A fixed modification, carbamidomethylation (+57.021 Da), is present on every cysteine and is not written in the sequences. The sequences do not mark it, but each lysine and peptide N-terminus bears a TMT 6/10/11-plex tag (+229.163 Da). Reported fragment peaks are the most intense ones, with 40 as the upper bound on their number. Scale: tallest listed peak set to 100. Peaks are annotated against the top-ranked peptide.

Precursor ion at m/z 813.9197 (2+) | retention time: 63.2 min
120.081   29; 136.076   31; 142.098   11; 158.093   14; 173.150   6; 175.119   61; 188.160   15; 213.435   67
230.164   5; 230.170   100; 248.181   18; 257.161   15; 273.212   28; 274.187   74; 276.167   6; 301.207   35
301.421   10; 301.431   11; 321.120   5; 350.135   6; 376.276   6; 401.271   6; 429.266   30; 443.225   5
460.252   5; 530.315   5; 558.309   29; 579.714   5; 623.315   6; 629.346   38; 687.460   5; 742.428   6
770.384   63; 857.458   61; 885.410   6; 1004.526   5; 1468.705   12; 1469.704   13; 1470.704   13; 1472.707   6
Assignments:
ion	m/z
intact tag	230.170
y_2	274.187
y_6	770.384
y_1	175.119
b_6	857.458
b_4	629.346
b_1	301.207
immonium Y	136.076
b_2	429.266
b_3	558.309
immonium F	120.081
a_1	273.212
y_2-17	257.161
y_1-17	158.093
int YGE	350.135
y_5	623.315
y_7	885.410
a_2	401.271
b_5	742.428
a_3	530.315
b_7	1004.526
y_4-17	443.225
y_4	460.252
Sequences that fit: {"AQEALDFYGEVR": "99%"}
Chemical formula: C70[13C]4H112N17[15N]O23
Calculated mass: 1625.8252 Da
Mass error: -0.2 ppm
Intensity explained: 75%
Organism: Mus musculus
Neutral mass: 1625.825 Da
Residues whose order the peaks leave open: G9-E10

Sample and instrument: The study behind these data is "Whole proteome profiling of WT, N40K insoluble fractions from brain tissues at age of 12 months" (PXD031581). Sample organism: Mus musculus. Sample conditions: run type: fraction series; material: hippocampus; time: 12 months of age; extract: RIPA-insoluble fraction (8 M urea, 2% SDS); tmt mix: wild type and N40K transgenic; fraction: 34. The digestion used trypsin. Instrument used: Q Exactive HF. Fragmentation used: HCD.